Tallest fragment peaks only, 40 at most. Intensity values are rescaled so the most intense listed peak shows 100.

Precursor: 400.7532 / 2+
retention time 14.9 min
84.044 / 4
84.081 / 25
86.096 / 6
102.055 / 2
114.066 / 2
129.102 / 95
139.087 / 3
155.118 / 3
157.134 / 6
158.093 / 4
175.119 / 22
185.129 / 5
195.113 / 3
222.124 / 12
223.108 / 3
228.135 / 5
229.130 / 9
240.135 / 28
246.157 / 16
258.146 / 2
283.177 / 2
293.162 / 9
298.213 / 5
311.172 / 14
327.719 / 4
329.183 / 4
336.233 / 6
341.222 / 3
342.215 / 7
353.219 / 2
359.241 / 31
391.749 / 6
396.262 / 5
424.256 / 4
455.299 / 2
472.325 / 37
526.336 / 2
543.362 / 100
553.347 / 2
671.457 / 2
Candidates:
#1 EKALLAR, 99%
PTMs: none | Formula: C35H65N11O10 | Share of listed intensity explained: 70% | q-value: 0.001 | Protein: Photosystem II repair protein PSB27-H1, chloroplastic (KIW84_070972, A0A9D4VHL1)
Fragment assignments:
84.044 / 4 = immonium E-H2O
84.081 / 25 = immonium K-NH3
86.096 / 6 = immonium L/I
102.055 / 2 = a1
114.066 / 2 = ?
129.102 / 95 = ?
139.087 / 3 = ?
155.118 / 3 = ?
157.134 / 6 = AL-CO internal
158.093 / 4 = y1-NH3
175.119 / 22 = y1
185.129 / 5 = AL internal
195.113 / 3 = ?
222.124 / 12 = ?
223.108 / 3 = ?
228.135 / 5 = ?
229.130 / 9 = y2-NH3
240.135 / 28 = b2-H2O
246.157 / 16 = y2
258.146 / 2 = b2
283.177 / 2 = ?
293.162 / 9 = ?
298.213 / 5 = ALL internal
311.172 / 14 = b3-H2O
327.719 / 4 = y6-NH3++
329.183 / 4 = b3
336.233 / 6 = y6++
341.222 / 3 = ?
342.215 / 7 = y3-NH3
353.219 / 2 = ?
359.241 / 31 = y3
391.749 / 6 = p-H2O++
396.262 / 5 = ?
424.256 / 4 = b4-H2O
455.299 / 2 = y4-NH3
472.325 / 37 = y4
526.336 / 2 = y5-NH3
543.362 / 100 = y5
553.347 / 2 = ?
671.457 / 2 = y6

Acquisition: Taxonomy: Lathyrus oleraceus. Sample conditions: material: chloroplast membrane fraction; extract: sucrose gradient membrane fraction, in-gel tryptic digest. Peptides were produced with trypsin as the protease. The mass spectrometer used for acquisition was Orbitrap Eclipse.